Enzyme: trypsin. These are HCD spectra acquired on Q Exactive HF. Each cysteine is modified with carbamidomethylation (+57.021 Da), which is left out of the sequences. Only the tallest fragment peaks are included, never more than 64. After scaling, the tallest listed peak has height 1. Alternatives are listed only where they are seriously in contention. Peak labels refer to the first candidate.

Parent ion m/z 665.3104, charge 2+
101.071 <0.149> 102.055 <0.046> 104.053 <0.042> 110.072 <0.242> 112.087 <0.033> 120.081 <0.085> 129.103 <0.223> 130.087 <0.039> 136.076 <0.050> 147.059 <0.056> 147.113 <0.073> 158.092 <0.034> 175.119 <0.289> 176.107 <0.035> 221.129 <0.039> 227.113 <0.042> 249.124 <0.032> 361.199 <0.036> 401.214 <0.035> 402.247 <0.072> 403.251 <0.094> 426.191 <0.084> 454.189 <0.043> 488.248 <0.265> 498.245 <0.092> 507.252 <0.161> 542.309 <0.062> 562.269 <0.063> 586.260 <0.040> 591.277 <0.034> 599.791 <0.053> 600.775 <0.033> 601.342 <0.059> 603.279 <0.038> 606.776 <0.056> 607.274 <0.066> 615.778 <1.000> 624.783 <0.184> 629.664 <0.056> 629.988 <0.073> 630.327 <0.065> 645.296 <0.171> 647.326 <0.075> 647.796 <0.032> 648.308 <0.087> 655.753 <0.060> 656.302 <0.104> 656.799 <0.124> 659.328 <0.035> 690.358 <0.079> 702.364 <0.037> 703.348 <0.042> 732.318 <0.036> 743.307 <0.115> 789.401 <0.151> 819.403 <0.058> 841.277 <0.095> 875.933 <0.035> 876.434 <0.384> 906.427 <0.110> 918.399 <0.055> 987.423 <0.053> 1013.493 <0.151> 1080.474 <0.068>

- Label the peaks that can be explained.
  * 175.119 = y1
* 361.199 = y2
* 702.364 = y5
* 789.401 = y6
* 876.434 = y7
* 1013.493 = y8
* 507.252 = y8^2
* 599.791 = y10^2
* 454.189 = b4
* 158.092 = y1-NH3
* 498.245 = y8-H2O^2
* 562.269 = y9-H2O^2
* 591.277 = y10-NH3^2
* 426.191 = a4
* 656.302 = p-H2O^2
* 656.799 = p-NH3^2
* 101.071 = Q immonium
* 104.053 = M immonium
* 110.072 = H immonium
* 112.087 = R-NH3 immonium

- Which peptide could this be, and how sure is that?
  MGQHSSNVQWR
P(correct): 0.99
Alternatives: none in contention